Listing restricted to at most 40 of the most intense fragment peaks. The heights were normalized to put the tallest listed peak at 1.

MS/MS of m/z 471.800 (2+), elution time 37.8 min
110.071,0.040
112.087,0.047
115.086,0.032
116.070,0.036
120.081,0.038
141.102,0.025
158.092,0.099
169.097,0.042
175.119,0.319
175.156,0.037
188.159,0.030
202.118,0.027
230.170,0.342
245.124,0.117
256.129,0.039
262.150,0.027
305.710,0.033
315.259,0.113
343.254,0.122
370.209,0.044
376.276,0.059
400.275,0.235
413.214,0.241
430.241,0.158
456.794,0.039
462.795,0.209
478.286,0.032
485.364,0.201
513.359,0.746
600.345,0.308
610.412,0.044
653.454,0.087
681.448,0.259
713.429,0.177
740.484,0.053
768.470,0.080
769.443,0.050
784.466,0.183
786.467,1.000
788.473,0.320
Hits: {"(tmt)-LGLPASR": "confident, 99%"}
Mods: a TMT 6/10/11-plex tag on the N-terminus; Share of listed intensity explained: 62%; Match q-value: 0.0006; Observed mass: 941.585 Da; Order not fixed by the main ion series: none
Fragment annotation:
112.087 → imm R-NH3
141.102 → int. PA-CO
158.092 → y1-NH3
169.097 → int. PA
175.119 → y1
230.170 → tag ion
245.124 → y2-NH3
256.129 → int. PAS
262.150 → y2
315.259 → a1
343.254 → b1
400.275 → b2
413.214 → y4-NH3
430.241 → y4
462.795 → parent-H2O++
485.364 → a3
513.359 → b3
600.345 → y6
610.412 → b4
653.454 → a5
681.448 → b5

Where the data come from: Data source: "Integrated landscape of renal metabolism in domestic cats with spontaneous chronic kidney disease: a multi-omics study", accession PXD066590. Species of origin: Felis catus. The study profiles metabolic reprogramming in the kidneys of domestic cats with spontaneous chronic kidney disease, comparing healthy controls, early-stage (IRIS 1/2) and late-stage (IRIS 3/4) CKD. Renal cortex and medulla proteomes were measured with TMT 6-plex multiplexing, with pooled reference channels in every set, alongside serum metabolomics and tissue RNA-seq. The sample: material: kidney medulla. Protease used: trypsin. Tandem mass spectra were obtained on Orbitrap Fusion Lumos.